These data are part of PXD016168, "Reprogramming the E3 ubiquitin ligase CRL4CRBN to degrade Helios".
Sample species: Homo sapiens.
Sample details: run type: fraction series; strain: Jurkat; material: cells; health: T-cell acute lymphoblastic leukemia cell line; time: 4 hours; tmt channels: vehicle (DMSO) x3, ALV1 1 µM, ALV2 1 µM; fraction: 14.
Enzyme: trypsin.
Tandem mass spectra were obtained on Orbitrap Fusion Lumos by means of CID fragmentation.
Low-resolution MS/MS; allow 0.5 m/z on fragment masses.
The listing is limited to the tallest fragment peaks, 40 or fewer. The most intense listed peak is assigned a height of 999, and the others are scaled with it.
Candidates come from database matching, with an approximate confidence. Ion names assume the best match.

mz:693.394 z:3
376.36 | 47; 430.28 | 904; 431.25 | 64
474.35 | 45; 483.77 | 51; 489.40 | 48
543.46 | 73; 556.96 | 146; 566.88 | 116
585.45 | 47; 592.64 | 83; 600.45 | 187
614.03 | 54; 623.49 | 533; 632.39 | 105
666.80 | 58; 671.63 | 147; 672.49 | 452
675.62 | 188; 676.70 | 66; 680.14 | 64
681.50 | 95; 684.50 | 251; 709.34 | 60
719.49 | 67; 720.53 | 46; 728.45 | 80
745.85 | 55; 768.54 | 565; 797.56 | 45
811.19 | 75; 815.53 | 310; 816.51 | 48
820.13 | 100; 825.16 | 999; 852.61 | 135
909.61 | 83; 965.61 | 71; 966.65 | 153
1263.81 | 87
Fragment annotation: 430.28 y4, 600.45 y6, 728.45 y7, 815.53 y8, 556.96 y11++, 585.45 y12++, 614.03 y13++, 474.35 b2, 684.50 b4, 852.61 b6, 909.61 b7, 966.65 b8, 1263.81 b11, 632.39 b11++, 768.54 b14++, 825.16 b15++, 797.56 y8-H2O, 566.88 b10-H2O++, 623.49 b11-H2O++, 431.25 y4 isotope, 816.51 y8 isotope
Candidate: (tmt)-IMPLPAGGPSISQGLPASR
Confidence: almost certain
Other contenders: none in contention
Modified residues: a TMT 6/10/11-plex tag on the N-terminus
Chemical formula: C89[13C]4H157N24[15N]O26S
Explained intensity: 73%
Backbone bonds with an ion: 10 of 18
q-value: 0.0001
Protein's organism: Homo sapiens
Observed mass: 2077.160 Da
Order taken from the database: I1-M2, P3-L4, P5-A6, P9-I11, P16-R19